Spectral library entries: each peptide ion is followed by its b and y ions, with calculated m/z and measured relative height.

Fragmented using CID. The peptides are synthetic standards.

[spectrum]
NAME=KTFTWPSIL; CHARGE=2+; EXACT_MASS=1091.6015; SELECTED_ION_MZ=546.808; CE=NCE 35
230.150, 2 <b2>
245.186, 6 <y2>
332.218, 5 <y3>
332.676, 2 <b5²⁺>
377.218, 6 <b3>
381.203, 3 <b6²⁺>
424.719, 3 <b7²⁺>
429.271, 99 <y4>
478.266, 17 <b4>
481.261, 31 <b8²⁺>
615.350, 16 <y5>
664.345, 100 <b5>
716.398, 10 <y6>
761.398, 3 <b6>
848.430, 14 <b7>
863.466, 3 <y7>
961.514, 65 <b8>
964.514, 3 <y8>

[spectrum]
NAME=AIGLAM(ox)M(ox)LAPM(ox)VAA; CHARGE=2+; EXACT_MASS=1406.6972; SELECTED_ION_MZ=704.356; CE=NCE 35
504.249, 71 <y5>
573.307, 4 <b6>
575.286, 31 <y6>
688.370, 3 <y7>
720.342, 1 <b7>
833.426, 16 <b8>
835.405, 3 <y8>
904.463, 100 <b9>
982.441, 3 <y9>
1053.478, 1 <y10>
1148.551, 8 <b11>
1247.620, 4 <b12>

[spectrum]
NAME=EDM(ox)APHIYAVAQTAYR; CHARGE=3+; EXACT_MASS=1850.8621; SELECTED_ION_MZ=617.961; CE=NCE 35
319.666, 13 <y5²⁺>
338.182, 29 <y2>
355.185, 16 <y6²⁺>
404.719, 6 <y7²⁺>
409.219, 48 <y3>
487.208, 6 <b8²⁺>
510.267, 84 <y4>
522.726, 13 <b9²⁺>
572.261, 29 <b10²⁺>
578.311, 6 <y10²⁺>
607.779, 19 <b11²⁺>
638.326, 100 <y5>
646.841, 3 <y11²⁺>
671.808, 13 <b12²⁺>
695.367, 35 <y12²⁺>
709.363, 71 <y6>
722.332, 19 <b13²⁺>
730.886, 16 <y13²⁺>
757.851, 10 <b14²⁺>
804.404, 16 <y14²⁺>
808.431, 16 <y7>
839.383, 6 <b15²⁺>
861.917, 6 <y15²⁺>
879.468, 6 <y8>
1044.446, 6 <b9>
1143.514, 3 <b10>

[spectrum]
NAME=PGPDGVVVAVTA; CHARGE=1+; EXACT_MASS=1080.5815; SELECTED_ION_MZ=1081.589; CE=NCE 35
367.161, 6 <b4>
523.251, 17 <b6>
559.345, 1 <y6>
622.320, 33 <b7>
715.435, 6 <y8>
721.388, 34 <b8>
792.425, 51 <b9>
891.493, 100 <b10>
927.515, 5 <y10>
984.536, 1 <y11>
992.541, 42 <b11>

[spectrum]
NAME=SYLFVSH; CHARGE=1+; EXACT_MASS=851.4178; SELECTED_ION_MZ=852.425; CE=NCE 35
243.109, 15 <y2>
251.103, 4 <b2>
342.177, 41 <y3>
364.187, 51 <b3>
489.246, 71 <y4>
511.255, 100 <b4>
602.330, 66 <y5>
610.324, 88 <b5>
697.356, 85 <b6>
765.393, 14 <y6>

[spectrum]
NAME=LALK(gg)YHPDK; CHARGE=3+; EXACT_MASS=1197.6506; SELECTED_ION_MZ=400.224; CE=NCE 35
147.113, 1 <y1>
185.128, 17 <b2>
298.213, 2 <b3>
330.161, 4 <y5²⁺>
359.193, 8 <y3>
420.740, 2 <b6²⁺>
451.230, 15 <y6²⁺>
507.772, 100 <y7²⁺>
526.780, 4 <b8²⁺>
540.350, 1 <b4>
543.291, 43 <y8²⁺>
659.315, 2 <y5>

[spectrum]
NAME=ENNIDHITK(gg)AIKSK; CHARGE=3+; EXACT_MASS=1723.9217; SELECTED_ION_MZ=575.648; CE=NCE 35
234.145, 9 <y2>
244.093, 5 <b2>
273.684, 1 <y5²⁺>
358.136, 2 <b3>
362.240, 6 <y3>
394.753, 14 <y6²⁺>
445.277, 17 <y7²⁺>
469.222, 1 <b8²⁺>
471.220, 3 <b4>
475.324, 19 <y4>
501.819, 8 <y8²⁺>
546.361, 31 <y5>
586.247, 1 <b5>
590.291, 3 <b9²⁺>
625.810, 2 <b10²⁺>
627.862, 100 <y10²⁺>
682.352, 2 <b11²⁺>
684.404, 21 <y11²⁺>
723.306, 2 <b6>
741.425, 49 <y12²⁺>
746.399, 2 <b12²⁺>
788.499, 7 <y6>
789.915, 20 <b13²⁺>
798.447, 8 <y13²⁺>
836.390, 2 <b7>
889.547, 11 <y7>
937.437, 2 <b8>

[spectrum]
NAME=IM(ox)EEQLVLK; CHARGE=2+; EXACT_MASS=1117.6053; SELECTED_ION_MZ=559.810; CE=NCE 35
260.197, 13 <y2>
261.127, 15 <b2>
359.265, 8 <y3>
390.169, 6 <b3>
472.349, 7 <y4>
503.268, 32 <y8²⁺>
519.212, 8 <b4>
600.408, 11 <y5>
647.271, 3 <b5>
729.451, 16 <y6>
760.355, 5 <b6>
858.493, 100 <y7>
859.423, 46 <b7>
972.507, 8 <b8>
1005.529, 8 <y8>

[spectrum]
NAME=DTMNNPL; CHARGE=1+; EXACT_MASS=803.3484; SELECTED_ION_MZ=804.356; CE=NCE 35
229.155, 3 <y2>
343.198, 8 <y3>
457.241, 4 <y4>
462.165, 3 <b4>
576.208, 100 <b5>
588.281, 8 <y5>
673.261, 7 <b6>

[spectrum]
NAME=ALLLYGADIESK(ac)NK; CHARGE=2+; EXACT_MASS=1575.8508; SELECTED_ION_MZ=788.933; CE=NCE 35
261.156, 6 <y2>
298.213, 21 <b3>
411.297, 20 <b4>
431.261, 9 <y3>
473.746, 2 <y8²⁺>
502.256, 2 <y9²⁺>
518.293, 66 <y4>
574.360, 35 <b5>
583.788, 4 <y10²⁺>
631.381, 14 <b6>
640.330, 30 <y11²⁺>
647.336, 43 <y5>
696.872, 33 <y12²⁺>
702.419, 27 <b7>
715.880, 2 <b13²⁺>
753.414, 6 <y13²⁺>
760.420, 36 <y6>
817.445, 13 <b8>
875.447, 38 <y7>
930.529, 32 <b9>
946.484, 19 <y8>
1003.505, 100 <y9>
1059.572, 41 <b10>
1146.604, 9 <b11>
1166.569, 70 <y10>
1279.653, 15 <y11>
1316.710, 8 <b12>
1430.753, 8 <b13>